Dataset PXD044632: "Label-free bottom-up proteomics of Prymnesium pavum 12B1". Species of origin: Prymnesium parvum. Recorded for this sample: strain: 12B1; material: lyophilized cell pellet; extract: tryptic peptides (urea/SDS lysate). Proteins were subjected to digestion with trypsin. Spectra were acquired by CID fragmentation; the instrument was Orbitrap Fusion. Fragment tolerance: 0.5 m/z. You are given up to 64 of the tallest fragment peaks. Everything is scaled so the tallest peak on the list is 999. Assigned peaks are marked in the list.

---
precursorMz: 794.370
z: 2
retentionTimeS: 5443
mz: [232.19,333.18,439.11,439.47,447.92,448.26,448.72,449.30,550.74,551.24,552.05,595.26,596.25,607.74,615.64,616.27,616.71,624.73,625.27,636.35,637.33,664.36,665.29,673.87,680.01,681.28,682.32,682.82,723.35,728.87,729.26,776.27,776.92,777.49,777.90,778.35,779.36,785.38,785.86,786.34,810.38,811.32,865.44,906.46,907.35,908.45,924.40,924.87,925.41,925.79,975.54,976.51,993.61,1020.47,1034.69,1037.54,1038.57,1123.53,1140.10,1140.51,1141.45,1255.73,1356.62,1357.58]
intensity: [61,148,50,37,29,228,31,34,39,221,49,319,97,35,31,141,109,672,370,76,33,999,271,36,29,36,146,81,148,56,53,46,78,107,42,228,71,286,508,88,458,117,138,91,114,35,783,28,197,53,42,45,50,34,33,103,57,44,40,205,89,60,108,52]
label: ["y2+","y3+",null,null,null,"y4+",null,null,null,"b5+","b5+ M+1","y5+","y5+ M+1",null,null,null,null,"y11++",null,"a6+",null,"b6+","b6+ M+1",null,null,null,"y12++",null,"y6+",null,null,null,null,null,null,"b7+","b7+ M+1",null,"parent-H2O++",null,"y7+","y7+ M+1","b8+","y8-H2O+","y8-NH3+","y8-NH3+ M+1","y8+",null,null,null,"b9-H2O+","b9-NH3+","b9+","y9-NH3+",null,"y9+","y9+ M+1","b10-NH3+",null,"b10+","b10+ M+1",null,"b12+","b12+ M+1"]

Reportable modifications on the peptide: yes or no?
Yes. Reportable: cyclisation to pyroglutamate on the N-terminus.

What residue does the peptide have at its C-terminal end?
Arginine, R.

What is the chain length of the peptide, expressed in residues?
The peptide has 14 residues.

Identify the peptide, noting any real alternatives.
[Gln->pyro-Glu]-QLDPNLNSQFDTGR
Reliability: 99%
Competing matches: -

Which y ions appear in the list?
y2, y3, y4, y5, y6, y7, y8, y9, y11 and y12.

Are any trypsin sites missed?
No.

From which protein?
40S ribosomal protein S8 (AB1Y20_020373, A0AB34JWR5), residues 156 to 169.